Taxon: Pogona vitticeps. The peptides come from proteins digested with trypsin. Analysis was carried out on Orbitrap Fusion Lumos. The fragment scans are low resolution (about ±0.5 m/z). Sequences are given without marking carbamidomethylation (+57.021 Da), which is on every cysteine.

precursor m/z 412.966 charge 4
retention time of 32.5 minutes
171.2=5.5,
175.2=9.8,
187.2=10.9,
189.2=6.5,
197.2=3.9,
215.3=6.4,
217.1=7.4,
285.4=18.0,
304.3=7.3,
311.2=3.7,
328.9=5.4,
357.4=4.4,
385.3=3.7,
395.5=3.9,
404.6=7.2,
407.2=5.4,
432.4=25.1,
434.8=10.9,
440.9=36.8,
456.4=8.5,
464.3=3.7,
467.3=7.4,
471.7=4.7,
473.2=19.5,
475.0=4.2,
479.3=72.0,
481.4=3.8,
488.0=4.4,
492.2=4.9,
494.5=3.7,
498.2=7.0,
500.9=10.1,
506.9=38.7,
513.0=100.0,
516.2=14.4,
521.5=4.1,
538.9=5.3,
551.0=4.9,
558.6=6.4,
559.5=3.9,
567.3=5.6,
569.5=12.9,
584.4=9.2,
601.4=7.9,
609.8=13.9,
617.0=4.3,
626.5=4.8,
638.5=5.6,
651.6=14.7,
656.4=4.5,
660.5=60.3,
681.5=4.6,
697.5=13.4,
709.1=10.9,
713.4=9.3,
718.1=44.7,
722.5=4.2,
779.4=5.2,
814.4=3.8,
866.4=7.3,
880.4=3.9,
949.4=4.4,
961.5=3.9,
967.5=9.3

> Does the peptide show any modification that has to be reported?
None to report.

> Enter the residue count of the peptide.
Residue count: 14.

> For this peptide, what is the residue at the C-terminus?
Arginine (R).

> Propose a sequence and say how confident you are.
#1 LTDTTRFTGSHKER	99%

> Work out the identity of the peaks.
513.0 y13 3+, 479.3 y12 3+, 660.5 y11 2+, 718.1 y12 2+, 440.9 y11 3+, 432.4 y3, 285.4 y4 2+, 651.6 y11-H2O 2+, 569.5 y4, 709.1 y12-H2O 2+, 187.2 a2, 175.2 y1, 713.4 y6, 304.3 y2, 215.3 b2, 638.5 y5-H2O, 656.4 y5, 961.5 y8, 197.2 b2-H2O, 481.4 y8 2+, 814.4 y7

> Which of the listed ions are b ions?
b2.

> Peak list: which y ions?
y1, y2, y3, y4, y5, y6, y7, y8, y11, y12 and y13.